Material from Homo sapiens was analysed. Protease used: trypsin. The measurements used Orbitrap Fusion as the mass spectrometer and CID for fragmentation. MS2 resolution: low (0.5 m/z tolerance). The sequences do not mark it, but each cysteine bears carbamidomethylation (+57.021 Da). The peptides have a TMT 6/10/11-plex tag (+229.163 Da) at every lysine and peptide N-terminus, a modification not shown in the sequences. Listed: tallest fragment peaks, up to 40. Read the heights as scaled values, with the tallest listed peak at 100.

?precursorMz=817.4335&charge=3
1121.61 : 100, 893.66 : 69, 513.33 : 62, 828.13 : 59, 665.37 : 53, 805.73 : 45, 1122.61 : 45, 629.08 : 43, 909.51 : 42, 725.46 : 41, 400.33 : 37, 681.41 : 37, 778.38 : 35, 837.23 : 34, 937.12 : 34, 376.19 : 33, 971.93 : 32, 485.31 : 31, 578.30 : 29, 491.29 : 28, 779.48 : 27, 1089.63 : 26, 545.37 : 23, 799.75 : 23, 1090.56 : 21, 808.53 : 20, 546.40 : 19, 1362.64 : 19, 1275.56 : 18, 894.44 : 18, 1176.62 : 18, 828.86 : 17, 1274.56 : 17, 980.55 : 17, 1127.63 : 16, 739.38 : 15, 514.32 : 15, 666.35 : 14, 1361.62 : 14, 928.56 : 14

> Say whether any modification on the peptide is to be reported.
No.

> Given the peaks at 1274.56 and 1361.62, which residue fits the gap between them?
The spacing of 87.06 matches serine (S), whose residue mass is 87.03.

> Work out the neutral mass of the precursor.
Taking the proton mass 1.00728 off the m/z and then multiplying by 3 gives 2449.279 Da.

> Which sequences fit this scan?
APYFSGSSTFSPTILSSDK
Assignment confidence: 99%

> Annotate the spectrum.
376.19 = y1, 491.29 = y2, 578.30 = y3, 665.37 = y4, 778.38 = y5, 1089.63 = y8, 545.37 = y8²⁺, 1176.62 = y9, 799.75 = y13²⁺, 1127.63 = b9, 1274.56 = b10, 1361.62 = b11, 681.41 = b11²⁺, 837.23 = b14²⁺, 893.66 = b15²⁺, 937.12 = b16²⁺, 980.55 = b17²⁺, 629.08 = b10-H2O²⁺, 828.13 = b14-H2O²⁺ or y14²⁺, 666.35 = y4 isotope, 1090.56 = y8 isotope